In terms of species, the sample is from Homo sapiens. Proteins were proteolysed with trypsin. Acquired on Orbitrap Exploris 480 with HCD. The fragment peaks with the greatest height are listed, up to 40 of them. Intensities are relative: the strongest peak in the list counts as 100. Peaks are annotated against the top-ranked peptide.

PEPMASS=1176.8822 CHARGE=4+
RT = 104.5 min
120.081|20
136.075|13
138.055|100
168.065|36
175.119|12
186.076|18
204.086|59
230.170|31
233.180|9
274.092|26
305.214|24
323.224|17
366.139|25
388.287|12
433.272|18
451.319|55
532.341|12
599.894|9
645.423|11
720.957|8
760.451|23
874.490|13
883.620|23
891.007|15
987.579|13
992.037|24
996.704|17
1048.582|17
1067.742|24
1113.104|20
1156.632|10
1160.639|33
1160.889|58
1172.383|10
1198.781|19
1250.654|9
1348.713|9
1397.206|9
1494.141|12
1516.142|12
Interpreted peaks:
451.319 y1+ +K[+304.2071]
883.620 y2+ +K[+304.2071]
996.704 y3+ +L
1067.742 y4+ +A
1198.781 y5+ +M
599.894 y5++
720.957 y7++ +EL
433.272 b1+ +[+304.2071]-Q
532.341 b2+ +V
645.423 b3+ +L
760.451 b4+ +D
874.490 b5+ +N
987.579 b6+ +L
1348.713 b9+ +TME
891.007 b10++ +K[+304.2071]
992.037 b12++ +SD
1048.582 b13++ +L
1113.104 b14++ +E
1250.654 b16++ +M[+15.9949]Q
1160.889 p-CH4SO++++
1172.383 p-H2O++++
136.075 Imm-Y
305.214 cleaved tag
Assignment: [+304.2071]-QVLDNLTMEK[+304.2071]SDLEM[+15.9949]QYETLQ[+0.9840]EELMALK[+304.2071]K[+304.2071]
Certainty: 0.55
Next best: [+304.2071]-QVLDNLTMEK[+304.2071]SDLEM[+15.9949]Q[+0.9840]YETLQEELMALK[+304.2071]K[+304.2071] - 0.25; [+304.2071]-QVLDNLTMEK[+304.2071]SDLEM[+15.9949]QYETLQEELMALK[+304.2071]K[+304.2071] selected as M+1 - 0.15
Organism: Homo sapiens
Measured neutral mass: 4703.500 Da